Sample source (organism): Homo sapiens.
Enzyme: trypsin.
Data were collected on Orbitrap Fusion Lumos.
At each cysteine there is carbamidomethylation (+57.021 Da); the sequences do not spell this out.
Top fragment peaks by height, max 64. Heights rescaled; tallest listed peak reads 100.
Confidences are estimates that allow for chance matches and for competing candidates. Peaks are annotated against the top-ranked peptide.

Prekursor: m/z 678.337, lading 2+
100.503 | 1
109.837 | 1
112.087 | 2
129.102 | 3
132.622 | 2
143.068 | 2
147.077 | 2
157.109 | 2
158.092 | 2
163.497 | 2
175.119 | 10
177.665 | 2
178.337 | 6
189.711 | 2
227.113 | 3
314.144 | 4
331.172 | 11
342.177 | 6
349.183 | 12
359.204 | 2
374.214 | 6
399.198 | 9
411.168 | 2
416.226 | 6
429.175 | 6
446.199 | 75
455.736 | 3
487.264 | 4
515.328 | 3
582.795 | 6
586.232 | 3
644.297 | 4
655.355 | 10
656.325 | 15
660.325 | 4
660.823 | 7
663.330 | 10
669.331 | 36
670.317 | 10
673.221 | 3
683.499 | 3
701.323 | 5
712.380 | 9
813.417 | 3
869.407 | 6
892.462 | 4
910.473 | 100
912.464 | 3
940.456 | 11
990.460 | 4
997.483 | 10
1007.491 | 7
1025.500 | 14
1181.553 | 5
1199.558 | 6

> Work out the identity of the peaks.
175.119 [y_1 +R] | 359.204 [y_3 +PS] | 416.226 [y_4 +G] | 487.264 [y_5 +A] | 655.355 [y_7 +PA] | 712.380 [y_8 +G] | 813.417 [y_9 +T] | 910.473 [y_10 +P] | 455.736 [y_10^2+] | 1025.500 [y_11 +D] | 331.172 [b_3 +SSR] | 446.199 [b_4 +D] | 644.297 [b_6 +PT] | 701.323 [b_7 +G] | 869.407 [b_9 +PA] | 940.456 [b_10 +A] | 997.483 [b_11 +G] | 1181.553 [b_13 +PS] | 157.109 [y_1-H2O] | 158.092 [y_1-NH3] | 342.177 [y_3-NH3] | 399.198 [y_4-NH3] | 892.462 [y_10-H2O] | 1007.491 [y_11-H2O] | 582.795 [y_12-NH3^2+] | 314.144 [b_3-NH3] | 429.175 [b_4-NH3] | 147.077 [a_2] | 669.331 [parent-H2O^2+] | 112.087 [Imm-R-NH3]

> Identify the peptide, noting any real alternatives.
SSRDPTGPAAGPSR
Estimated confidence: confident